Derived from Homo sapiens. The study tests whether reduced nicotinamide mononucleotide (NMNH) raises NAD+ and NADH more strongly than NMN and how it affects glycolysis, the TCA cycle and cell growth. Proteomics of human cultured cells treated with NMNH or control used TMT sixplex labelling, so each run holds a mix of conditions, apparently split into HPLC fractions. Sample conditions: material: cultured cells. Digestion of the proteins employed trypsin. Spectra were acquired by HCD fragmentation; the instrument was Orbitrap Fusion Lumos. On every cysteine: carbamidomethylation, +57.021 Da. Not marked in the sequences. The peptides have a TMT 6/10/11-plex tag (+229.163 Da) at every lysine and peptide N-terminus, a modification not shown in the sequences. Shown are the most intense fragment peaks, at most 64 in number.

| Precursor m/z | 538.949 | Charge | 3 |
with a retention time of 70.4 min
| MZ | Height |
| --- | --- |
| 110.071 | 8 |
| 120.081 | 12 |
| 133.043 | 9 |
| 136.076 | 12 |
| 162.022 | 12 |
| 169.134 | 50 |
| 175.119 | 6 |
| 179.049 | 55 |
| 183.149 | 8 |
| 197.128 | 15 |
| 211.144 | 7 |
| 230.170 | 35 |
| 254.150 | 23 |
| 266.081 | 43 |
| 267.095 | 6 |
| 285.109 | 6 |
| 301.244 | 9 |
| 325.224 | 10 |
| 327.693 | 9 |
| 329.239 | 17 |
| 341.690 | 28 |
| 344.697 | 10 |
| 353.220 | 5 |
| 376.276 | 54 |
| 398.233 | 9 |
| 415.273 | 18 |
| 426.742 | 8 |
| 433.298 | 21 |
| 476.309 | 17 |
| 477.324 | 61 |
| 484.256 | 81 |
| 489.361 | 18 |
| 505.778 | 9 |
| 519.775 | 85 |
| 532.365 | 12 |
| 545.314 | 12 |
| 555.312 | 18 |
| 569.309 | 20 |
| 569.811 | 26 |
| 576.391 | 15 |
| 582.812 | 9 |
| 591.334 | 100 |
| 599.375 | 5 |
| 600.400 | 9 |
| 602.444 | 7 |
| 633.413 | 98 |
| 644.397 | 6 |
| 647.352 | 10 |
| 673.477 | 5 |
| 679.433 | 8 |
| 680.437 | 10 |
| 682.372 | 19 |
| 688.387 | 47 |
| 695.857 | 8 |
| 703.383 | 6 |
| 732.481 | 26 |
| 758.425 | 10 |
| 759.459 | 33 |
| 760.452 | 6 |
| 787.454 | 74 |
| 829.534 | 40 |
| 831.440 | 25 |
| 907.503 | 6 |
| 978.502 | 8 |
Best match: DLSHIGDAVVISC (almost certain)
PTMs: only the fixed ones
Molecular formula: C66[13C]4H116N17[15N]O23S
Bond coverage: 9 of 12
From protein: Proliferating cell nuclear antigen (PCNA, P12004)
Taxon: Homo sapiens
Precursor neutral mass: 1613.825 Da
Termini: one end was not made by the enzyme
Stretches of unproven order: D1-S3, V10-I11
Annotation: 110.071 = Imm-H; 133.043 = Imm-C(cam); 179.049 = y1; 230.170 = tag ion; 266.081 = y2; 341.690 = b4^2+; 398.233 = b5^2+; 426.742 = b6^2+; 484.256 = b7^2+; 519.775 = b8^2+; 545.314 = b3; 569.309 = b9^2+; 569.811 = b9^2+ iso1; 682.372 = b4